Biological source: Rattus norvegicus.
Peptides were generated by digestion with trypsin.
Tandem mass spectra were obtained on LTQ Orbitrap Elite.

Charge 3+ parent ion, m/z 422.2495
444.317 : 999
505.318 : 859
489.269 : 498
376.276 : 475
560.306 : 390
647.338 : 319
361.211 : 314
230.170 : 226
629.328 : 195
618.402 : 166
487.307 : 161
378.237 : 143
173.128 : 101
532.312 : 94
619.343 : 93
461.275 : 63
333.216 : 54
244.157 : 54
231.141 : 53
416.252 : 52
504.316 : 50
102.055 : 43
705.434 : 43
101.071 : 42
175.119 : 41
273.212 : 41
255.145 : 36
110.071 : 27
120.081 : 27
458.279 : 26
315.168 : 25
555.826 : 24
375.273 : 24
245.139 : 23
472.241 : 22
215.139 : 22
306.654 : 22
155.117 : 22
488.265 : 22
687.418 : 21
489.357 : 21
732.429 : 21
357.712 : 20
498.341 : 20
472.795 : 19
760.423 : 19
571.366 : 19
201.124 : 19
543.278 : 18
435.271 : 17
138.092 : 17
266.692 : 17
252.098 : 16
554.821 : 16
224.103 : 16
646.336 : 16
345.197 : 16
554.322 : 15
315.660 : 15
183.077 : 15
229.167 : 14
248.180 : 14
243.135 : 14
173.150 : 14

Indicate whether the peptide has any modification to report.
Yes, the following: a TMT 6/10/11-plex tag on the N-terminus and a TMT 6/10/11-plex tag on K7.

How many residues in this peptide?
Its length is 7 residues.

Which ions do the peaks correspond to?
Imm-Q 101.07, Imm-E 102.06, internal SI-CO 173.13, internal SI 201.12, internal IE-CO 215.14, whole tag 230.17, internal IE 243.14, y2-H2O++ 244.16, a1 333.22, b1 361.21, y1 376.28, a2 461.28, b2-NH3 472.24, y2-H2O 487.31, b2 489.27, y2 505.32, a3 532.31, b3-NH3 543.28, b3 560.31, y3 618.40, a4 619.34, b4-H2O 629.33, b4 647.34, y4-H2O 687.42, y4 705.43, a5 732.43, b5 760.42

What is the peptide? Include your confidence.
[TMT6plex]-MQASIEK[TMT6plex], 99%